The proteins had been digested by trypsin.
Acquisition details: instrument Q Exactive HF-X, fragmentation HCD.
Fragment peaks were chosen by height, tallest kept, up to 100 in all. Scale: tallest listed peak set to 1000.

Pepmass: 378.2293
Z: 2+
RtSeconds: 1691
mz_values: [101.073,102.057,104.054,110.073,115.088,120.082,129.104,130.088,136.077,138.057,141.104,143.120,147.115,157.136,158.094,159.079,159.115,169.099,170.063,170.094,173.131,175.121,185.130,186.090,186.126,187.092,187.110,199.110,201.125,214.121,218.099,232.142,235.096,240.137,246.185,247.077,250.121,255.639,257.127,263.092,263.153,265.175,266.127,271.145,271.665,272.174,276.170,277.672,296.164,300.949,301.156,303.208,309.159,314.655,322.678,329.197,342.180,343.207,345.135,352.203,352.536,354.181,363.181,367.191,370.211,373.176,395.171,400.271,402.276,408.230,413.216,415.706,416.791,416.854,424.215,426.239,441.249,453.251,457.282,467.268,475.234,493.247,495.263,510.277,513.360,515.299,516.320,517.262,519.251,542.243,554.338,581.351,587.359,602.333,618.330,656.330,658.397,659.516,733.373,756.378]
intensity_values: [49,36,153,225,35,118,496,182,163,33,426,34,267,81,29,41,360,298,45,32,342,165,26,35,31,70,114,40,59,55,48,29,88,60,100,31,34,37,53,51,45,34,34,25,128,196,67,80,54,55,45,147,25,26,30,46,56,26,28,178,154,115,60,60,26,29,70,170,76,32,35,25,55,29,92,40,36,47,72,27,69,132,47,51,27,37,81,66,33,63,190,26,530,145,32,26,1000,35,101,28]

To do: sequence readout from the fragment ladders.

The precursor appears at m/z 378.2293 with charge 2+; its neutral mass is 754.444 Da.

y series (read from the C-terminus; start 19.018, water plus a proton):
y1 147.115: +128.097 = K
y2 246.185: +99.070 = V
y3 303.208: +57.023 = G
y4 402.276: +99.068 = V
y5 516.320: +114.044 = N
y6 587.359: +71.039 = A
y7 658.397: +71.038 = A
The last y ion falls 97.05 short of MH+, which corresponds to P

b ladder from the N-terminus, baseline proton = 1.007:
b2 169.099: +168.092 = a gap consistent with A + P
b3 240.137: +71.038 = A
b4 354.181: +114.044 = N
b5 453.251: +99.070 = V
b6 510.277: +57.026 = G
MH+ minus water minus the last b ion: 227.16 = a gap consistent with K + V

The matching sequence is PAANVGVK, which has a calculated mass of 754.434 Da.

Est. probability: 0.99
Assignments: [(658.397, "y7"), (587.359, "y6"), (129.104, "y1-H2O"), (141.104, "a2"), (169.099, "b2"), (147.115, "y1"), (130.088, "y1-NH3"), (303.208, "y3"), (493.247, "b6-NH3"), (354.181, "b4"), (246.185, "y2"), (516.320, "y5"), (402.276, "y4"), (240.137, "b3"), (342.180, "internal ANVG"), (257.127, "internal AAN"), (510.277, "b6"), (453.251, "b5"), (370.211, "internal NVGV"), (271.145, "internal NVG")]